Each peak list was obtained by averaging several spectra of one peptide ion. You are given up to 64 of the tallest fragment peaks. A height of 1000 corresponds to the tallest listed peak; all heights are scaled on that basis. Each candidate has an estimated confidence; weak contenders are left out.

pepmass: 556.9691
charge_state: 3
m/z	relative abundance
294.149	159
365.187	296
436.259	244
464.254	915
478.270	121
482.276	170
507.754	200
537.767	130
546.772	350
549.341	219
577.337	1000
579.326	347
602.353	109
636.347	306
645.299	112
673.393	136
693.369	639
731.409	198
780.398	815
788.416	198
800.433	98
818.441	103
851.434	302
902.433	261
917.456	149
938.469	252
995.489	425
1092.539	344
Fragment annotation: {"482.276": "y4", "579.326": "y5", "636.347": "y6", "693.369": "y7", "780.398": "y8", "851.434": "y9", "938.469": "y10", "995.489": "y11", "1092.539": "y12", "546.772": "y12 2+", "294.149": "b3", "365.187": "b4", "464.254": "b5", "577.337": "b6", "731.409": "b8", "818.441": "b9", "537.767": "y12-H2O 2+", "800.433": "b9-H2O", "436.259": "a5", "549.341": "a6"}
Peptide: HGVAVIPGSASGGPGHIR (near certain, 99%)
PTMs: none | Elemental formula: C72H117N25O21 | Calculated mass: 1667.8856 Da | Explained intensity: 85% | Cleavages seen: 12 of 17 | Residues the ladder does not order: H1-V3, G15-R18

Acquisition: The sample material stems from Zea mays. Fragmentation = CID.